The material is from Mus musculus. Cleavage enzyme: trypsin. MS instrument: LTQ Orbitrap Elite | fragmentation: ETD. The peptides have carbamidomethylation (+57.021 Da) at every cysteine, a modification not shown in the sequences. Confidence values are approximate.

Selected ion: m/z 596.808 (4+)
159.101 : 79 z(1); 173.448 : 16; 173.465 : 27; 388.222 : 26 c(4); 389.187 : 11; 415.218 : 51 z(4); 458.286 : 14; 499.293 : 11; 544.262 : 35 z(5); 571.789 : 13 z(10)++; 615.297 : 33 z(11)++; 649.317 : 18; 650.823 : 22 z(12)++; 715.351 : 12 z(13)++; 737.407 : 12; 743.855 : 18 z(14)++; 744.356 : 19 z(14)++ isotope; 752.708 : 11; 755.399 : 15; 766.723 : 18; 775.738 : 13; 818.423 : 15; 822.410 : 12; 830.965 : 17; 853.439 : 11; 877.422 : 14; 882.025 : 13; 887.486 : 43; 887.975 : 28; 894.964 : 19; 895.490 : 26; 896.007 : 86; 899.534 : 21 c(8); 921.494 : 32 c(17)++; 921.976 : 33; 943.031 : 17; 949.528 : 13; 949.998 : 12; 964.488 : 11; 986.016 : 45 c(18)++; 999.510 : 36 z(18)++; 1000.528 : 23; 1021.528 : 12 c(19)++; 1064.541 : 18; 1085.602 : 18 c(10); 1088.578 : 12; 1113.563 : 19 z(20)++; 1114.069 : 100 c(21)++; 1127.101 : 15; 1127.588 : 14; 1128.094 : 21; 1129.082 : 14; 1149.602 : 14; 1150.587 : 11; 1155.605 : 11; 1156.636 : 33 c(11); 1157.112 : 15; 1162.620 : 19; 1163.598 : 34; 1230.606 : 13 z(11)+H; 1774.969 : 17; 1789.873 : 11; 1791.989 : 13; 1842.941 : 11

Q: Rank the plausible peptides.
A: AAVEELLRGEASAERLEEAANR (0.90)

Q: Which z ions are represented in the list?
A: z1, z4, z5, z10, z11, z12, z13, z14, z18 and z20.

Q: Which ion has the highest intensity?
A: The annotation at m/z 1114.069 is c(21)++, which stands for the first 21 residues (AAVEELLRGEASAERLEEAAN), charge 2+.